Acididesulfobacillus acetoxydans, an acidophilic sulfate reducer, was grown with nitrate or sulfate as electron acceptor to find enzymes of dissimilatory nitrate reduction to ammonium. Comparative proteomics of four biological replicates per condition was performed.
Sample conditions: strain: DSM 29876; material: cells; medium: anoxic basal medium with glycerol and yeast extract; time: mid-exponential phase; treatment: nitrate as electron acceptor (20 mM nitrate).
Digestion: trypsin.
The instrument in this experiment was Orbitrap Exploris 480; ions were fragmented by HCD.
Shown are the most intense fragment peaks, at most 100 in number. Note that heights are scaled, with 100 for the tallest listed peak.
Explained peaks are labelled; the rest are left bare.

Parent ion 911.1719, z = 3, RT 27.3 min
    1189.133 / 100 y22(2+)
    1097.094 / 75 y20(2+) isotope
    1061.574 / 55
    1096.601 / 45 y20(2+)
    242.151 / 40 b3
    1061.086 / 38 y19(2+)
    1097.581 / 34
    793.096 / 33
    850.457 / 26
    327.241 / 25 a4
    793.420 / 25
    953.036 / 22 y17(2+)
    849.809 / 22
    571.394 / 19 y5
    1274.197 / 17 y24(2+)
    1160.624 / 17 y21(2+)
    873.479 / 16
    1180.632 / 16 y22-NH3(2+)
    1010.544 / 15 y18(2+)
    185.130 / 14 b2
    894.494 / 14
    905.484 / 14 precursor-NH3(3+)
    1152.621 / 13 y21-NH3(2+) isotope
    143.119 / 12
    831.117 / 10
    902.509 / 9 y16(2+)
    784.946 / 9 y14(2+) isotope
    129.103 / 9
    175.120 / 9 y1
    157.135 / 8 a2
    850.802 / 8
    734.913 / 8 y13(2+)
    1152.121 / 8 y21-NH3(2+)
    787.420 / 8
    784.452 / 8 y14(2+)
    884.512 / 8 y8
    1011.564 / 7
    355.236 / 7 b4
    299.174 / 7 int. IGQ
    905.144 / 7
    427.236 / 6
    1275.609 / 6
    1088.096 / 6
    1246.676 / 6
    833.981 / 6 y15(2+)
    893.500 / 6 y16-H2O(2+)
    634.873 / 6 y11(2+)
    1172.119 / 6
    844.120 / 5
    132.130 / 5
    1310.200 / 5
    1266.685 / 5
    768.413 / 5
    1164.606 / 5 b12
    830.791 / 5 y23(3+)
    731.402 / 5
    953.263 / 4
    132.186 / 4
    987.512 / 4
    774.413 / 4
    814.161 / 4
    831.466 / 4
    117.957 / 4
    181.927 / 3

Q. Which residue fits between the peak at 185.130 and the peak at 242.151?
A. Gap 57.021: glycine (G), residue mass 57.021.

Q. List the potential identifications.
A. IAGIGQATDTHVVAEREVPTDLLAVR (99%)